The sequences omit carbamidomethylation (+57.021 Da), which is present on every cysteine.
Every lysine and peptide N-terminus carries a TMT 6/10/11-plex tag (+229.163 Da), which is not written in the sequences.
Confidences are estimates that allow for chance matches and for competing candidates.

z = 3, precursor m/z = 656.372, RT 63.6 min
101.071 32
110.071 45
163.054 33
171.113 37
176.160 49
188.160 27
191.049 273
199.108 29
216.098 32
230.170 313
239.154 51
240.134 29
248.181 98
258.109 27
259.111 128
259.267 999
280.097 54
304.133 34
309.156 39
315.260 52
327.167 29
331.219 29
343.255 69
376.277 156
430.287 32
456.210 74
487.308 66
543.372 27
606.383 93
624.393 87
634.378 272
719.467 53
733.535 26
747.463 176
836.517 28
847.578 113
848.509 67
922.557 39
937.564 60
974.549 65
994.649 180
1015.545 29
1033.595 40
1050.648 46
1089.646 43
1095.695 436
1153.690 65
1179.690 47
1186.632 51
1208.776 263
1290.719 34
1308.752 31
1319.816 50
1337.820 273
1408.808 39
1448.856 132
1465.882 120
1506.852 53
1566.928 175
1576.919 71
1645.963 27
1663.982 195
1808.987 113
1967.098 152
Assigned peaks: nothing assigned
Assignment: unassigned

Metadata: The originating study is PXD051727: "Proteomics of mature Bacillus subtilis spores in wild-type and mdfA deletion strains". Species sampled: Bacillus subtilis PY79. Sample conditions: strain: PY79; material: mature spores; extract: high pH reversed-phase peptide fraction; fraction: 6. Proteins were cut into peptides with trypsin. Instrument used: Orbitrap Fusion.